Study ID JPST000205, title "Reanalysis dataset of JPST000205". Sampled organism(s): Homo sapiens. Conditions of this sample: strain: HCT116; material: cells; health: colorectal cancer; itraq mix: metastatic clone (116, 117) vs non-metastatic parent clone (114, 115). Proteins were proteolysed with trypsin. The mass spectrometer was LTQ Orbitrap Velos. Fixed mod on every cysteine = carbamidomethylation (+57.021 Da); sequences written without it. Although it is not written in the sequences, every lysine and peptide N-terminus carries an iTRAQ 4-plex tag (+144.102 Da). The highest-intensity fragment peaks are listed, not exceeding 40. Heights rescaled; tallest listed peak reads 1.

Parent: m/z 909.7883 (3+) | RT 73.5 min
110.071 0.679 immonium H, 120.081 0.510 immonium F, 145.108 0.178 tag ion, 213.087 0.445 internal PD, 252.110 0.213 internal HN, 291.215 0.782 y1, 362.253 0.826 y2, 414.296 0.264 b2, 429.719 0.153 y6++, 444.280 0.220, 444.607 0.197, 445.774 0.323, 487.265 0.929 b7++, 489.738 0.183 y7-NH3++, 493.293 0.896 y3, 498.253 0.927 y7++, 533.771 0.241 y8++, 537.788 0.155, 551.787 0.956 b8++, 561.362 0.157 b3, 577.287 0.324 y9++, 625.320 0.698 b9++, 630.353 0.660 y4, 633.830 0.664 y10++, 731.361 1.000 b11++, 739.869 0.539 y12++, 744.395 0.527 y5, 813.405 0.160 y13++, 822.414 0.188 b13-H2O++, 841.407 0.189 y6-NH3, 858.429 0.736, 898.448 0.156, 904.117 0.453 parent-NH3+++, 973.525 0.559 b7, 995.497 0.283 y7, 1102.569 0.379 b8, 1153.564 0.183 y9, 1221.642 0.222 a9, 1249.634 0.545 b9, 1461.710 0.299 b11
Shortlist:
* LRFPAEDEFPDLSAHNNHMAK - 99%
Elemental formula: C115[13C]6H183N33[15N]2O35S
Error: -1.8 ppm
Cleavages seen: 15 of 20
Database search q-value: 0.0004
From protein: Creatine kinase B-type (CKB, P12277)
Species: Homo sapiens
Neutral mass: 2726.343 Da